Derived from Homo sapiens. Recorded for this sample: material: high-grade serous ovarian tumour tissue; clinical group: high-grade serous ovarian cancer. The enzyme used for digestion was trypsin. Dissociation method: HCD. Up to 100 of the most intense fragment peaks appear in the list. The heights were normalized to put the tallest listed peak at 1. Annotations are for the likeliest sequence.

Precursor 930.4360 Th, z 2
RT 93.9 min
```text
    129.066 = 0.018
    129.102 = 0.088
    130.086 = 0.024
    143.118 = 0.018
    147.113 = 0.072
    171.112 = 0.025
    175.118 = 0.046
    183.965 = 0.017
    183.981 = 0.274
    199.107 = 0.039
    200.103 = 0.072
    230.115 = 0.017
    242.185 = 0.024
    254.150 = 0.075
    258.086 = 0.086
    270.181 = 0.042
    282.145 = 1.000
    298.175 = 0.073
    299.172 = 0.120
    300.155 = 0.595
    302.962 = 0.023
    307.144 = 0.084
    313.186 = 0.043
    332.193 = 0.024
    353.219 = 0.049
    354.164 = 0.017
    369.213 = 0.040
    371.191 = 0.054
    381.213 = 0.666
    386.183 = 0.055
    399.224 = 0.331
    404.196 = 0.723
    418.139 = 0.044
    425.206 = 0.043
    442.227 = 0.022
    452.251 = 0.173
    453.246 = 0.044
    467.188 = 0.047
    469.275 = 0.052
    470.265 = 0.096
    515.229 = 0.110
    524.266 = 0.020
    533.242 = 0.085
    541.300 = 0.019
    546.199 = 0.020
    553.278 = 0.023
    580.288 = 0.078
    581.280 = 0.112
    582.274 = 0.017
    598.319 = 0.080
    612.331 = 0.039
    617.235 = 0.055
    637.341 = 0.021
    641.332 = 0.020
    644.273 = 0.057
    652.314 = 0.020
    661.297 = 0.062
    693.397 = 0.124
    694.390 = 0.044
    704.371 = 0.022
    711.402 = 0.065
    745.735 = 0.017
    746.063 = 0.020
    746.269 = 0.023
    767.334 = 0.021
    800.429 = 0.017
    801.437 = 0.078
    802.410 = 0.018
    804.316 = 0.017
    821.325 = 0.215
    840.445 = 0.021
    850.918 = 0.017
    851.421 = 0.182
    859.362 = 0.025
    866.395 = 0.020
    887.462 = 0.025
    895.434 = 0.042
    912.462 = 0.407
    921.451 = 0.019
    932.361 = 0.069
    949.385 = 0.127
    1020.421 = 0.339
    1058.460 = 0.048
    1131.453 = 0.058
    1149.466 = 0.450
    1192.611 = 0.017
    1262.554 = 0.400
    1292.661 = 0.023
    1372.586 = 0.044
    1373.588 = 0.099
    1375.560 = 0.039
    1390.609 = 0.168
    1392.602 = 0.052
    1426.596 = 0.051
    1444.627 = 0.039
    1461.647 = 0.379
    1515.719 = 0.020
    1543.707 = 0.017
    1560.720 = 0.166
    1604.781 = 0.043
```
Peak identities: 147.113 y1, 307.144 y2, 404.196 y3, 533.242 y4, 661.297 y5, 821.325 y6, 949.385 y7, 1020.421 y8, 1149.466 y9, 1262.554 y10, 1390.609 y11, 1461.647 y12, 1560.720 y13, 300.155 b2, 399.224 b3, 470.265 b4, 598.319 b5, 711.402 b6, 840.445 b7, 129.102 y1-H2O, 130.086 y1-NH3, 386.183 y3-H2O, 515.229 y4-H2O, 644.273 y5-NH3, 932.361 y7-NH3, 1131.453 y9-H2O, 1372.586 y11-H2O, 1373.588 y11-NH3, 1444.627 y12-NH3, 282.145 b2-H2O, 381.213 b3-H2O, 452.251 b4-H2O, 693.397 b6-H2O, 143.118 int(VA-CO), 171.112 int(VA), 200.103 int(AQ), 299.172 int(VAQ), 313.186 int(AQL), 371.191 int(QLE), 418.139 int(C(cam)QE), 442.227 int(AQLE), 546.199 int(QC(cam)QE)
Proposed peptides:
- (ac)-EKVAQLEAQC(cam)QEPC(cam)K (prob. 70%)
- EK(ac)VAQLEAQC(cam)QEPC(cam)K (prob. 25%)
These differ only in where the modification sits.